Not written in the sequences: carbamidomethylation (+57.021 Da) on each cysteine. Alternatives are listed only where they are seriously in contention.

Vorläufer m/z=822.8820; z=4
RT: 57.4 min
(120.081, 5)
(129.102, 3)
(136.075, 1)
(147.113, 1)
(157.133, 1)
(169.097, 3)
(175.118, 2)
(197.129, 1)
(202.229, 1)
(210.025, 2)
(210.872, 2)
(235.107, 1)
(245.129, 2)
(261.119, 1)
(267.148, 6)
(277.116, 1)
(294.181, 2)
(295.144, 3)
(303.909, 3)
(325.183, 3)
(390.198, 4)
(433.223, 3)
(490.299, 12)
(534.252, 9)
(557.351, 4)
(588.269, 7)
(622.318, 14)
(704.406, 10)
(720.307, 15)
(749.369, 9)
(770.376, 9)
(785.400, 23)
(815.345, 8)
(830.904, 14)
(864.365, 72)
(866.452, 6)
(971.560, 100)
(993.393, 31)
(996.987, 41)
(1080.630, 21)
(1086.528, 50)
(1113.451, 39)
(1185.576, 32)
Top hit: KLEDDALFESVIHYAFGGM[Oxidation]GVEGSGEGSGGEK, probability 90%
PTMs: oxidation on M19; Elemental formula: C142H214N36O52S; Theoretical neutral mass: 3287.4929 Da; Precursor error: +1.8 ppm; Matched intensity: 40%; Bonds covered: 10 of 31; Observed mass: 3287.499 Da; Residues the ladder does not order: K1-L7, F8-H13, A15-G18, M19-V21, G23-S24, G25-E26, G27-S28, G29-E31
Peak labels:
864.365  y10
996.987  b18++
993.393  y11
785.400  b7
720.307  y8
830.904  b14++
749.369  b13++
534.252  y6
120.081  imm F
390.198  y4
129.102  y1-H2O
147.113  y1
136.075  imm Y

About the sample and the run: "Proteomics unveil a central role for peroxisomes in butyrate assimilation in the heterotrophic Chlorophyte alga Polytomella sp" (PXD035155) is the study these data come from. Sample organism: Polytomella sp. SAG 198.80. Sample details: strain: SAG 198.80; material: cells; medium: HAP medium with acetate (1 gC/L); time: exponential growth phase. The peptides come from proteins digested with trypsin. Which instrument? Q Exactive HF.